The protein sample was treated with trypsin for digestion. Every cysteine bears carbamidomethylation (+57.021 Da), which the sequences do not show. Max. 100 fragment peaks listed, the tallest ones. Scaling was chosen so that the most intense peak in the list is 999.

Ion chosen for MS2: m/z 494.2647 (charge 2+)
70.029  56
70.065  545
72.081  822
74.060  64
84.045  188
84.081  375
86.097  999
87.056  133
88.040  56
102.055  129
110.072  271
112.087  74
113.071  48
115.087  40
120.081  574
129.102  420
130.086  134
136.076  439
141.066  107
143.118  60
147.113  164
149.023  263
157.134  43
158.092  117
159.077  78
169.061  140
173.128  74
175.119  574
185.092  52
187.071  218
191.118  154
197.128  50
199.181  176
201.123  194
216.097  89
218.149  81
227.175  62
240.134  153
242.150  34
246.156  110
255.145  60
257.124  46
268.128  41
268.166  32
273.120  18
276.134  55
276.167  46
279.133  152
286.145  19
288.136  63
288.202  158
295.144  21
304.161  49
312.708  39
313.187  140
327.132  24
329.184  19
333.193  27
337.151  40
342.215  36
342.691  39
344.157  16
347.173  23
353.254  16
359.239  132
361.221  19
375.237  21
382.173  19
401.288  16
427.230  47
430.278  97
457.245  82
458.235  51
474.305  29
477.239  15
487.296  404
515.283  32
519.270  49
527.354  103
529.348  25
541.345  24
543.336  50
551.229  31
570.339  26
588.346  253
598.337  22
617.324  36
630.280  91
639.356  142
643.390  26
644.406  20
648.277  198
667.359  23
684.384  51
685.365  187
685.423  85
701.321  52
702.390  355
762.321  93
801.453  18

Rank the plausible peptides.
EGVNTGALAR (prob. 0.99)

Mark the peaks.
72.081 -> immonium V | 74.060 -> immonium T | 84.045 -> immonium E-H2O | 86.097 -> immonium L/I | 87.056 -> immonium N | 102.055 -> a1+ | 112.087 -> immonium R-NH3 | 158.092 -> y1-NH3+ | 159.077 -> a2+ | 169.061 -> b2-H2O+ | 175.119 -> y1+ | 187.071 -> b2+ | 242.150 -> int(GAL) | 246.156 -> y2+ | 268.128 -> b3-H2O+ | 273.120 -> int(NTG) | 313.187 -> int(GALA) | 342.215 -> y3-NH3+ | 342.691 -> y7-H2O++ | 344.157 -> int(NTGA) | 359.239 -> y3+ | 382.173 -> b4-H2O+ | 430.278 -> y4+ | 487.296 -> y5+ | 570.339 -> y6-H2O+ | 588.346 -> y6+ | 684.384 -> y7-H2O+ | 685.365 -> y7-NH3+ | 702.390 -> y7+ | 801.453 -> y8+